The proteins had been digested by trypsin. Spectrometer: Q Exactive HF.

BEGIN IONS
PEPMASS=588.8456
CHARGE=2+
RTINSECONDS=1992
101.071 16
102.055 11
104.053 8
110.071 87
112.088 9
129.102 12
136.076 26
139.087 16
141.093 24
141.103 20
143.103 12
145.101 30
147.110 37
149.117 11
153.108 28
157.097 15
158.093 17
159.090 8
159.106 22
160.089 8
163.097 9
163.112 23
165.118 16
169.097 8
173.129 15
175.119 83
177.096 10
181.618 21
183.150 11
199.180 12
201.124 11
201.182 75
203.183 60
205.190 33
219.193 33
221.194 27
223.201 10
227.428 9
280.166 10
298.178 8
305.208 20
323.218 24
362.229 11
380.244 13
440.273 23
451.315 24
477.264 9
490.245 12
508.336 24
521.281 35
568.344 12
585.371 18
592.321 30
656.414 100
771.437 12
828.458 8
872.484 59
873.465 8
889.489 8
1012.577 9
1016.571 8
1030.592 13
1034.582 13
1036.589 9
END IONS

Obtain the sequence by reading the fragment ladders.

Precursor at m/z 588.8456 and 2+, hence neutral mass 1175.677 Da.

The y series goes from the C-terminus, and its starting value is water plus a proton (19.018):
y1 175.119: +156.101 = R
y? 585.371: +410.252 = a gap of unknown composition
y? 656.414: +71.043 = A
y? 771.437: +115.023 = D
Delta (MH+ - last y): 405.25 = T with the terminal +304.21

b ions in order from the N-terminus, measured from a proton (1.007):
b2 521.281: +520.274 = possibly D + T, or E + S, after taking off the terminal +304.21
b3 592.321: +71.040 = A
b? 889.489: +297.168 = a gap of unknown composition
Step from the last b ion to MH+ less water: 269.18 = possibly L/I + R

The complement of y 175.119 lies 113.08 from b 889.489: L/I

Partial sequence: [+304.2054]-TDA<297.168>LR. Mass does not tell L from I, so L stands for either.

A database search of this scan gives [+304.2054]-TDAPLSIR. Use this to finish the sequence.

297.168 = PLS (calculated 297.169)
Its calculated mass is 1175.682 Da, and the precursor gives 1175.677.

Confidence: confident, 98%
Assignments: 656.41 = y6 | 175.12 = y1 | 521.28 = b2 | 592.32 = b3 | 585.37 = y5 | 158.09 = y1-NH3 | 771.44 = y7 | 568.34 = y5-NH3 | 280.17 = internal PLS-H2O | 112.09 = imm. R-NH3 | 889.49 = b6 | 298.18 = internal PLS